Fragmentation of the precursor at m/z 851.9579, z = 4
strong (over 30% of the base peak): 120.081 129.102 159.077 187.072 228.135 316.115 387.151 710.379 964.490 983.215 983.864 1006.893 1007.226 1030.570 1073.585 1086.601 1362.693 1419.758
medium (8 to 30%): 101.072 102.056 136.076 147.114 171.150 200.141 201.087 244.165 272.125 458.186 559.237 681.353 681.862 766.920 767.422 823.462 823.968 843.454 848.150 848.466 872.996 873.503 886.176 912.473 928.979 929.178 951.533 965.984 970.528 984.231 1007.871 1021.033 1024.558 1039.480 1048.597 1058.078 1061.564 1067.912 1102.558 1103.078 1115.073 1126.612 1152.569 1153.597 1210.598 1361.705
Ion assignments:
- y1, 147.114
- y12, 1419.758
- y12 2+, 710.379
- y13 2+, 766.920
- y14 2+, 823.462
- y15 2+, 872.996
- y19 2+, 1058.078
- y20 2+, 1086.601
- y21 3+, 767.422
- y23 3+, 848.150
- y26 3+, 983.215
- y27 3+, 1006.893
- y28 3+, 1030.570
- y29 3+, 1073.585
- b2, 187.072
- b3, 316.115
- b4, 387.151
- b5, 458.186
- b27 3+, 970.528
- y1-H2O, 129.102
- y9-H2O, 1061.564
- a2, 159.077
- internal-IN-CO, 200.141
- internal-AE, 201.087
- internal-IN, 228.135
- internal-AEA, 272.125
- imm E, 102.056
- imm F, 120.081
- imm Y, 136.076
- y14 2+ 13C, 823.968
- y15 2+ 13C, 873.503
- y27 3+ 13C, 1007.226
Peptide call: DAEAAYEILEKGVDGVVLIPKDINEVKDFSK
How sure: highly likely
Mods: none | Elemental formula: C153H246N36O51 | Monoisotopic mass: 3403.7763 Da | Error: +7.7 ppm | Intensity explained: 64% | Cleavages seen: 14 of 30 | Source protein: 3-dehydroquinate synthase (aroB', Q6M1B0) | Species: Methanococcus maripaludis | Measured neutral mass: 3403.802 Da

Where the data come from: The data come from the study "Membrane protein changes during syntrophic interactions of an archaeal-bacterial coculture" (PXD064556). The study's record names Nitratidesulfovibrio vulgaris str. Hildenborough and Methanococcus maripaludis S2. Sample conditions: treatment: monoculture; material: whole cells; medium: CCMA medium, anaerobic, 37 °C; time: stationary phase. Cleavage enzyme: trypsin. Spectra from Orbitrap Exploris 480, fragmentation method HCD.